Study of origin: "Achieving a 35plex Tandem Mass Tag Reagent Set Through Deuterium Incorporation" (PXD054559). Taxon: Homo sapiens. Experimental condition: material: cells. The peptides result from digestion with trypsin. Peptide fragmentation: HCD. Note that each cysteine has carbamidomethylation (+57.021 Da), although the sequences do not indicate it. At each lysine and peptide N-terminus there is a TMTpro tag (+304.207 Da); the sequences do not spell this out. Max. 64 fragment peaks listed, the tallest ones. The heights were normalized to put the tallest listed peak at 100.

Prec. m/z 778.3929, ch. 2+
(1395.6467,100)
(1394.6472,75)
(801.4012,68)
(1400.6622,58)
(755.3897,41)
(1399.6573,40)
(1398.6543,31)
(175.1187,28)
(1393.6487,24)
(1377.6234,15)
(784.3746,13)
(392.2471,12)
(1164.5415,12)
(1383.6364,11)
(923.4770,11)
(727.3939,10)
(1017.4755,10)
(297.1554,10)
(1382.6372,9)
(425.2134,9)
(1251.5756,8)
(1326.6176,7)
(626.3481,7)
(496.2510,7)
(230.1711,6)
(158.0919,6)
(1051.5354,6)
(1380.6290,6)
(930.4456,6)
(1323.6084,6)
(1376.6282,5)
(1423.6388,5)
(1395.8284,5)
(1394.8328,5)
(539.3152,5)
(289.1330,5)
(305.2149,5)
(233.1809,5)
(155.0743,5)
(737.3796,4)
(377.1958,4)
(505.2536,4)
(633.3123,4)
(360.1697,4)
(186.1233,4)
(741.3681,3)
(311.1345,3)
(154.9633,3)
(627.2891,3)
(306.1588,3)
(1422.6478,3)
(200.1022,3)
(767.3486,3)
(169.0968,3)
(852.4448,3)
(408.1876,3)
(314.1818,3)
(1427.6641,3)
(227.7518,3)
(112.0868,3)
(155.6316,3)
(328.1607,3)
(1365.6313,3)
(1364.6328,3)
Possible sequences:
#1 SFSEPAQQAMR (0.99)
Chemical formula: C60[13C]7H107N17[15N]2O21S
Theoretical neutral mass: 1554.7785 Da
Mass error: -4.7 ppm
Share of listed intensity explained: 40%
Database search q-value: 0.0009
From protein: Lysosomal alpha-glucosidase (GAA, P10253)
Protein positions: 686-696
Species: Homo sapiens
Measured neutral mass: 1554.771 Da
Ions assigned: y7 at 801.40; b4 at 755.39; y1 at 175.12; y7-NH3 at 784.37; b1 at 392.25; y10 at 1164.54; b6 at 923.48; a4 at 727.39; y9 at 1017.48; internal PAQ at 297.16; internal PAQQ at 425.21; b3 at 626.35; internal PAQQA at 496.25; y1-NH3 at 158.09; b7 at 1051.54; y8 at 930.45; b2 at 539.32; y2-NH3 at 289.13; cleaved tag at 305.21; b4-H2O at 737.38; y3 at 377.20; y4 at 505.25; y5 at 633.31; y3-NH3 at 360.17; internal PAQQAM at 627.29; y2 at 306.16; b5 at 852.44; imm R-NH3 at 112.09; internal AQQ at 328.16; b10-NH3+i at 1365.63; b10-NH3 at 1364.63